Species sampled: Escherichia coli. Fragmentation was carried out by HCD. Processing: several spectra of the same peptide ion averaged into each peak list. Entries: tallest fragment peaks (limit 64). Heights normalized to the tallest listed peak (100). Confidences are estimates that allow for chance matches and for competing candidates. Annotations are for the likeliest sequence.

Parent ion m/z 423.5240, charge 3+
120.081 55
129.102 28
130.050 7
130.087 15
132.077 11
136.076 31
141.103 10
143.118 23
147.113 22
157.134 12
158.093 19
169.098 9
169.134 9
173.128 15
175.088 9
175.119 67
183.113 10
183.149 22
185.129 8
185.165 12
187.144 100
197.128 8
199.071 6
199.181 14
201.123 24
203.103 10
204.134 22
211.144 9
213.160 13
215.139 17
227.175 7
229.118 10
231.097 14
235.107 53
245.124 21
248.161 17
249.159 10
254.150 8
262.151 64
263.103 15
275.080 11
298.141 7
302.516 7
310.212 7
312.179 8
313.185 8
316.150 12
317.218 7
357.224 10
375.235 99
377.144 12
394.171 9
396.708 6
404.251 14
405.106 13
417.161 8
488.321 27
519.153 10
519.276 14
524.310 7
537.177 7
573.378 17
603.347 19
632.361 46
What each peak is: {"175.119": "y1", "262.151": "y2", "375.235": "y3", "488.321": "y4", "603.347": "y5", "298.141": "y7^3+", "263.103": "b2", "377.144": "b3", "537.177": "b4", "158.093": "y1-17", "245.124": "y2-17", "357.224": "y3-18", "235.107": "a2", "405.106": "C[Carbamidomethyl]ED internal", "519.153": "NC[Carbamidomethyl]ED internal", "120.081": "immonium F"}
Peptide candidates:
1. DFNC[Carbamidomethyl]EDIISR | 0.99
Mods: carbamidomethylation on C4; Theoretical neutral mass: 1267.5503 Da; Share of listed intensity explained: 41%; From protein: 3-oxoacyl-[acyl-carrier-protein] synthase 2 (fabF, P0AAI5)